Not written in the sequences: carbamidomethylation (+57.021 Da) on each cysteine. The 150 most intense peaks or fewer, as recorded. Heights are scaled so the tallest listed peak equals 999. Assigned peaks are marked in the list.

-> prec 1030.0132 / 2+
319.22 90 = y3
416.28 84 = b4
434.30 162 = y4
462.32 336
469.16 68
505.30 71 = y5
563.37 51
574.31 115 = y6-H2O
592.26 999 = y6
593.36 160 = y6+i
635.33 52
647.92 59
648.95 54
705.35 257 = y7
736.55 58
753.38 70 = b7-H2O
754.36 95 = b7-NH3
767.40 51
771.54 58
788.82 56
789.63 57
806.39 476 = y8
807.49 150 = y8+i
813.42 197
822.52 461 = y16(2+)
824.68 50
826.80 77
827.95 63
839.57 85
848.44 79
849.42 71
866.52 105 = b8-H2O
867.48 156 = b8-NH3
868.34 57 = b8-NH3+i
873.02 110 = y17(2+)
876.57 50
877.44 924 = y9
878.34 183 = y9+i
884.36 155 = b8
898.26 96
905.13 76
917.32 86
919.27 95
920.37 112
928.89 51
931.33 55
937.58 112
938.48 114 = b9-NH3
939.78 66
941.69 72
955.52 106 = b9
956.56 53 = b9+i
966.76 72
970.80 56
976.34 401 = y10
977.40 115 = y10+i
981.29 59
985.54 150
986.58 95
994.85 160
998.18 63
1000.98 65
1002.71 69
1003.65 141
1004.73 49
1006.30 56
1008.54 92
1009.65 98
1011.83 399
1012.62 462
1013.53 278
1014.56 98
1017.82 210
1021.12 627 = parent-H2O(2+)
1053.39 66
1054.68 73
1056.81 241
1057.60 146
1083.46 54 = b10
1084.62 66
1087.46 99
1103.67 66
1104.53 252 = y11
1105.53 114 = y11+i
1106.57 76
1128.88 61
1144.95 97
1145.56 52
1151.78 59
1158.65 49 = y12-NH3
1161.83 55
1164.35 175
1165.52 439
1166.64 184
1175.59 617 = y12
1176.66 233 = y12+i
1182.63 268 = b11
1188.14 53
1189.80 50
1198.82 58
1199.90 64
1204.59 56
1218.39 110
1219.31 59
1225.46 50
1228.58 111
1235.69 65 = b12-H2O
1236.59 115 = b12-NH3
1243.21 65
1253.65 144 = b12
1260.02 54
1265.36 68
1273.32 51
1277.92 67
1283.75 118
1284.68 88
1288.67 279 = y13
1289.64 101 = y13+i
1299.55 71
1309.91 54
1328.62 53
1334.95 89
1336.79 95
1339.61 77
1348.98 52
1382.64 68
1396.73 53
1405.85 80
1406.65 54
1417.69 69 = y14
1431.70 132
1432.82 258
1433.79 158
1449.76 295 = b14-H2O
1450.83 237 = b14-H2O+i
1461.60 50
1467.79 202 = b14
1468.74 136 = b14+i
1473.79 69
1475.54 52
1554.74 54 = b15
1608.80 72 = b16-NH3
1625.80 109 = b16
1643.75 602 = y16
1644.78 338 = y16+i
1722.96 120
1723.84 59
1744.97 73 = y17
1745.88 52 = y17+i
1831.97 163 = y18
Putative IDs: {"QVSTPEEIAQVATISAN(+0.98)GDK": "probable"}
PTMs: deamidation on N17
Elemental formula: C86H143N23O35
Monoisotopic mass: 2058.0117 Da
Matched intensity: 53%
Bond coverage: 15 of 19
Observed mass: 2058.012 Da

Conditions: Biological source: Magallana gigas. Sample conditions: material: gill mitochondria; extract: phosphoprotein-enriched mitochondrial proteins. The digesting enzyme was trypsin. Which fragmentation method? CID. Fragments were measured at unit resolution, so match them within 0.5 m/z.